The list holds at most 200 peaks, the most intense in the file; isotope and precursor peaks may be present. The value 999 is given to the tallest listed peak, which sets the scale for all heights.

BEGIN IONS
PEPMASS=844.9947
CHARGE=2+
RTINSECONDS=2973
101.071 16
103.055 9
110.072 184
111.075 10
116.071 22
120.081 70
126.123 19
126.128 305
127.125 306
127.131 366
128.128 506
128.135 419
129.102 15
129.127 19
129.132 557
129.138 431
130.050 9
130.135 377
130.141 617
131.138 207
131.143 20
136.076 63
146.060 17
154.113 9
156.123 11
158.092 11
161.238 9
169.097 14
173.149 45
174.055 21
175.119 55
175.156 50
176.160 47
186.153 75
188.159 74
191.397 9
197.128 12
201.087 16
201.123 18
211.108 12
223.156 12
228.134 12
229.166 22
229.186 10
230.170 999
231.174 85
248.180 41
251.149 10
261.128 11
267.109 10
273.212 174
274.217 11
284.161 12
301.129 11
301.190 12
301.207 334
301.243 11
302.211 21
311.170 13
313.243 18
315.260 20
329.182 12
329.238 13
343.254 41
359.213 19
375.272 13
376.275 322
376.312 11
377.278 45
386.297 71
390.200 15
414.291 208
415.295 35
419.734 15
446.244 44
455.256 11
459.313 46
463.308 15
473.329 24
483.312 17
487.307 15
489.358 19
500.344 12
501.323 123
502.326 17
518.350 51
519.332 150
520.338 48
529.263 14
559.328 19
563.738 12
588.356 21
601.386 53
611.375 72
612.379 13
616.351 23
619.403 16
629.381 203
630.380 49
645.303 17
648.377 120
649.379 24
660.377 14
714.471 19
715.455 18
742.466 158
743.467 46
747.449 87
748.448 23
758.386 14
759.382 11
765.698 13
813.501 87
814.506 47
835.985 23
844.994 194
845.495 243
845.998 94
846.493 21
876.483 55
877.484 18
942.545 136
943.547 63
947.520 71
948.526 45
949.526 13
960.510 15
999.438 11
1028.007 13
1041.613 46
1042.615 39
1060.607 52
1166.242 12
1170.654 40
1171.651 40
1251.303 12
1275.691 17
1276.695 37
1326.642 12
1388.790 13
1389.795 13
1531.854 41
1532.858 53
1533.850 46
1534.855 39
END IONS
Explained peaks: 376.275: y_1, 519.332: y_2, 648.377: y_3, 747.449: y_4, 876.483: y_5, 947.520: y_6, 1060.607: y_7, 1275.691: y_9, 1388.790: y_10, 301.207: b_1, 414.291: b_2, 501.323: b_3, 629.381: b_4, 742.466: b_5, 813.501: b_6, 942.545: b_7, 1041.613: b_8, 1170.654: b_9, 483.312: b_3-H2O, 611.375: b_4-H2O, 273.212: a_1, 386.297: a_2, 473.329: a_3, 601.386: a_4, 714.471: a_5, 835.985: prec-H2O++, 844.994: prec++, 201.087: internal AE, 201.123: internal LS, 311.170: internal LSQ-H2O, 329.182: internal LSQ, 101.071: imm Q, 230.170: intact tag, 126.123: tag reporter, 126.128: tag reporter, 127.125: tag reporter, 127.131: tag reporter, 128.128: tag reporter, 128.135: tag reporter, 129.127: tag reporter, 129.132: tag reporter, 129.138: tag reporter, 130.135: tag reporter, 130.141: tag reporter, 131.138: tag reporter, 131.143: tag reporter, 231.174: intact tag 13C, 274.217: a_1 13C, 302.211: b_1 13C, 377.278: y_1 13C, 415.295: b_2 13C, 502.326: b_3 13C, 520.338: y_2 13C, 612.379: b_4-H2O 13C, 630.380: b_4 13C, 649.379: y_3 13C, 743.467: b_5 13C, 748.448: y_4 13C, 814.506: b_6 13C, 845.495: prec++ 13C, 845.998: prec++ 13C2, 846.493: prec++ 13C3, 877.484: y_5 13C, 943.547: b_7 13C, 948.526: y_6 13C, 949.526: y_6 13C2, 1042.615: b_8 13C, 1171.651: b_9 13C, 1389.795: y_10 13C
Best candidate: (tmt)-ALSQLAEVEE(me)K(tmt) - 90%
Modified residues: a TMT 6/10/11-plex tag on the N-terminus, methylation on E10 and a TMT 6/10/11-plex tag on K11; Chemical formula: C69[13C]8H131N15[15N]2O24; Theoretical neutral mass: 1687.9762 Da; Mass error: -0.8 ppm; Backbone bonds with an ion: 10 of 10; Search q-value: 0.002; Measured neutral mass: 1687.975 Da; Order taken from the database: none

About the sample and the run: The material is from Mus musculus. Recorded for this sample: strain: C57BL/6 background; material: tibialis anterior muscle; health: mixed: healthy and Duchenne muscular dystrophy models; multiplexed genotypes: wild type, mdx, mdx52 (3 mice each); fraction: IEF fraction 59. The digesting enzyme was trypsin. MS2 spectra: HCD, acquired on Q Exactive.